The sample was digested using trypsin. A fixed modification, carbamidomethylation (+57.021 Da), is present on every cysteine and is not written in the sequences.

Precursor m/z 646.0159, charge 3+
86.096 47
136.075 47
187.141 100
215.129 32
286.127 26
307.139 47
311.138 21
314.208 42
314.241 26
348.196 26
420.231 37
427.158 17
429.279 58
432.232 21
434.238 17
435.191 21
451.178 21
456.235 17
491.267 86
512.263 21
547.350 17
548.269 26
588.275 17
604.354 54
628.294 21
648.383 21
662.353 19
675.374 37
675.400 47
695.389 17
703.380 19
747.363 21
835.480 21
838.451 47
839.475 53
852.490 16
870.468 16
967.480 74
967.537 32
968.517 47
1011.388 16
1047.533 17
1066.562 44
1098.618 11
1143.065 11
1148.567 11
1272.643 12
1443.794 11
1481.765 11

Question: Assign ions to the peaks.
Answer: y2 = 307.139, y3 = 420.231, y4 = 491.267, y5 = 604.354, y6 = 675.374, y7 = 838.451, y8 = 967.480, y9 = 1066.562, b3 = 314.208, b10 = 870.468, a2 = 187.141, precursor^2 = 968.517, imm L/I = 86.096, imm Y = 136.075

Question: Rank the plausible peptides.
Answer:
- TLVIGGGNSAVEYAIALCK: 99%

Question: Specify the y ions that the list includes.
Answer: y2, y3, y4, y5, y6, y7, y8 and y9.

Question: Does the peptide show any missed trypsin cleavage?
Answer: It has none.